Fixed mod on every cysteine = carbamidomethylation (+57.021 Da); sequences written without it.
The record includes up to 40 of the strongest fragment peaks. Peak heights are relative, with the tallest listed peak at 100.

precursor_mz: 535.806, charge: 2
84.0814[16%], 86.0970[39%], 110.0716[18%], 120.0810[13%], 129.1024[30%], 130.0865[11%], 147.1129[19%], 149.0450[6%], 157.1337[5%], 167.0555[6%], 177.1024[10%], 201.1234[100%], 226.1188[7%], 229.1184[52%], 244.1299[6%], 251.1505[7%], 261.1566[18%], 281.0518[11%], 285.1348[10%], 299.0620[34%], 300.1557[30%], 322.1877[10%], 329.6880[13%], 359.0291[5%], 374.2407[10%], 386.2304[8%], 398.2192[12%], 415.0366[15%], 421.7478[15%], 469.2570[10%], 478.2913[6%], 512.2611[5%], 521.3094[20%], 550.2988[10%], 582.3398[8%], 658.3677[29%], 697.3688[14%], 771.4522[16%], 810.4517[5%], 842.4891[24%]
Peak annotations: imm. K-NH3 84.0814 | imm. L/I 86.0970 | imm. H 110.0716 | imm. F 120.0810 | y1-H2O 129.1024 | y1-NH3 130.0865 | y1 147.1129 | a2 201.1234 | b2 229.1184 | y2-NH3 244.1299 | internal-LH 251.1505 | y2 261.1566 | internal-HF 285.1348 | b3 300.1557 | internal-ALH 322.1877 | y5²⁺ 329.6880 | y3 374.2407 | y6²⁺ 386.2304 | internal-LHF 398.2192 | y7²⁺ 421.7478 | internal-ALHF 469.2570 | y8²⁺ 478.2913 | internal-HFLN 512.2611 | y4 521.3094 | b5 550.2988 | y5 658.3677 | b6 697.3688 | y6 771.4522 | b7 810.4517 | y7 842.4891
Putative peptide: DLALHFLNK
Estimated confidence: 99%
Theoretical neutral mass: 1069.5920 Da | Share of listed intensity explained: 84% | Cleavages seen: 8 of 8 | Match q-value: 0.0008 | Protein match: T-complex protein 1 subunit delta (CCT4, P50991) | Position in protein: 311-319 | Organism: Homo sapiens | Termini: one end was not made by the enzyme | Order taken from the database: none

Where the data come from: Biological source: Homo sapiens. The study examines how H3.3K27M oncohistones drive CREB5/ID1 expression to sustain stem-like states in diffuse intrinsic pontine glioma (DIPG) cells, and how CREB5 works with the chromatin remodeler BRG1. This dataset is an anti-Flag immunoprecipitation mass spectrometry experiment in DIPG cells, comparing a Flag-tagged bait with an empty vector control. The sample was digested using trypsin. Fragment spectra were generated by HCD and measured on Q Exactive HF.